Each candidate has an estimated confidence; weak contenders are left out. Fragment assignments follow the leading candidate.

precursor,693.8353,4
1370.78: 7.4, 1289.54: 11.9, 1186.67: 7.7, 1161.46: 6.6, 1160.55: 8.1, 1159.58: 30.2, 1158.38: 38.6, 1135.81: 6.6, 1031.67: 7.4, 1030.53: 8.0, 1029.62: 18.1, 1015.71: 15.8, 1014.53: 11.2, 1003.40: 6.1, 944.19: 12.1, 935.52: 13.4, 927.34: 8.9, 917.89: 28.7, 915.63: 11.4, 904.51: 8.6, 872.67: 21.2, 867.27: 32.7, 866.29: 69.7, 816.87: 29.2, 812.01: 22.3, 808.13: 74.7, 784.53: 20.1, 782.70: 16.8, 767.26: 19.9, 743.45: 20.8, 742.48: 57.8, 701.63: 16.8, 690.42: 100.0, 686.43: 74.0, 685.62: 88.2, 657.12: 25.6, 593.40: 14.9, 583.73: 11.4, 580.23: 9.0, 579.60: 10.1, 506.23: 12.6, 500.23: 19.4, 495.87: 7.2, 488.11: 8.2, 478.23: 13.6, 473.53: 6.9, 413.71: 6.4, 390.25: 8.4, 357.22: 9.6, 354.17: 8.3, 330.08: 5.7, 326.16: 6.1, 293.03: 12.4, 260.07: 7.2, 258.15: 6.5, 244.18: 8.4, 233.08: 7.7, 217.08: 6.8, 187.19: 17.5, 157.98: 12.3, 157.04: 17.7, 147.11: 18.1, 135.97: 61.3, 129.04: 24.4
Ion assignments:
a1 or y1-H2O 129.04
Y immonium 135.97
y1 147.11
b4 478.23
y4 500.23
b10^2 579.60
y12^2 657.12
y13^2 685.62
b12^2 701.63
y14^2 742.48
y15^2 808.13
b8 866.29
b8 isotope 867.27
y16^2 or y24^3 872.67
y9 1014.53
b10 1158.38
b10 isotope 1159.58
b11 1289.54
y13 1370.78
Sequence: RTGYESGDYEMLGEGLGVKETPQQK, 0.99
Modifications: none
Chemical formula: C118H186N32O43S
Calculated mass: 2771.3072 Da
Mass error: +1.8 ppm
Backbone bonds with an ion: 9 of 24
Neutral mass: 2771.312 Da
Order not fixed by the main ion series: R1-Y4, E5-D8, Y9-E10, E14-L16, G17-T21, P22-Q24

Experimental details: Sample organism: Mus musculus. The sample: strain: Swiss; material: brain synaptic membrane fraction; time: postnatal day 15. The digest was prepared with trypsin. Acquisition: HCD on Orbitrap Fusion. Low-resolution MS/MS; allow 0.5 m/z on fragment masses.